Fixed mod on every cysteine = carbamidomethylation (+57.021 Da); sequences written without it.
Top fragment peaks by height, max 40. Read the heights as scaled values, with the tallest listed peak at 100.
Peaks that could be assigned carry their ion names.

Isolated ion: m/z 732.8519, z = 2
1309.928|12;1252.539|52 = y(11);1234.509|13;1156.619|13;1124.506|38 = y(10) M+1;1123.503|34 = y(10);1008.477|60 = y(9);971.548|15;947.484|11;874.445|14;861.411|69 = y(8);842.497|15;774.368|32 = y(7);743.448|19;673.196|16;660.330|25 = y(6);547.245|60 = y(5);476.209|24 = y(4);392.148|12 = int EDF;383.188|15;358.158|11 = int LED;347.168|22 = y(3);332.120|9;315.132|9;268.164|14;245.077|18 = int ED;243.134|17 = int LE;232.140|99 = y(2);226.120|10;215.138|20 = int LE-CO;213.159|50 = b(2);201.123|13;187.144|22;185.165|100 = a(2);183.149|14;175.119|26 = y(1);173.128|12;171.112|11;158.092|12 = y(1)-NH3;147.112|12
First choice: VLEDFSNLAEDGR - 99%
Chemical formula: C62H97N17O24
Error: +0.0 ppm
Bond coverage: 11 of 12
Source protein: Nucleolar protein 2 (MMYC01_202946, A0A175WAP1)
Protein's organism: Madurella mycetomatis
Residues the ladder does not order: V1-L2

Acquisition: Taxon: Madurella mycetomatis. Recorded for this sample: strain: MM55; material: mycelia; treatment: iron limitation; time: 7 days; medium: iron-deplete yeast nitrogen base with glucose and glutamine, pH 6.5; extract: SDS lysate, FASP tryptic digest. The proteins were cleaved with trypsin. Instrument = Q Exactive; fragmentation = HCD.